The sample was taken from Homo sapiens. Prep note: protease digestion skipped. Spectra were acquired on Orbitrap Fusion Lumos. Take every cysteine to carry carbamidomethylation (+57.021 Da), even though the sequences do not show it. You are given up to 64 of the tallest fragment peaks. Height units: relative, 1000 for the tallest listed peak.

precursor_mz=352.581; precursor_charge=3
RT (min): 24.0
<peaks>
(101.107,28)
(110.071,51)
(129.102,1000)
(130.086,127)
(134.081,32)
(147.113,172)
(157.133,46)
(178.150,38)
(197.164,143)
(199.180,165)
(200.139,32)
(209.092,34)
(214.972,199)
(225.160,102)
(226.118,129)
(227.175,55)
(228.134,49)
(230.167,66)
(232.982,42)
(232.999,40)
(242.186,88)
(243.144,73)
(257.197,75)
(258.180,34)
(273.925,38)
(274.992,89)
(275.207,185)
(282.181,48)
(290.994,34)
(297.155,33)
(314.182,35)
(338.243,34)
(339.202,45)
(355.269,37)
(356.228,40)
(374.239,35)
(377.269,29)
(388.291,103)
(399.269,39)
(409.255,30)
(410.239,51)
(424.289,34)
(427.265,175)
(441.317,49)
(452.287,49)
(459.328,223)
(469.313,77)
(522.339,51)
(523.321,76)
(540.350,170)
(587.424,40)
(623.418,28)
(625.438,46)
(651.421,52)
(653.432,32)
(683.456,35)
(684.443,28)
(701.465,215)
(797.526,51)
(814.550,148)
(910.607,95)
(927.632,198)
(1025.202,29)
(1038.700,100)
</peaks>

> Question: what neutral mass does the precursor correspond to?
Using (m/z − 1.00728) × 3, the mass is 1054.721 Da.

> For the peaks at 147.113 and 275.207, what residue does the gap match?
Taking the difference yields 128.094, in agreement with lysine (K), residue mass 128.095.

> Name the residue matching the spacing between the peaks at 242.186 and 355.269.
That is a gap of 113.083, so it matches leucine or isoleucine (L/I) (residue mass 113.084).

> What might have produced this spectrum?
{"KLLNKAIKK": 0.99}

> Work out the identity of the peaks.
* 147.113 = y1
* 275.207 = y2
* 388.291 = y3
* 459.328 = y4
* 230.167 = y4^2+
* 587.424 = y5
* 701.465 = y6
* 814.550 = y7
* 927.632 = y8
* 242.186 = b2
* 355.269 = b3
* 469.313 = b4
* 129.102 = y1-18
* 130.086 = y1-17
* 257.197 = y2-18
* 258.180 = y2-17
* 441.317 = y4-18
* 684.443 = y6-17
* 797.526 = y7-17
* 399.269 = y7-17^2+
* 910.607 = y8-17
* 225.160 = b2-17
* 338.243 = b3-17
* 452.287 = b4-17
* 651.421 = b6-17
* 101.107 = a1
* 314.182 = NKA internal
* 356.228 = LNK internal
* 427.265 = LNKA internal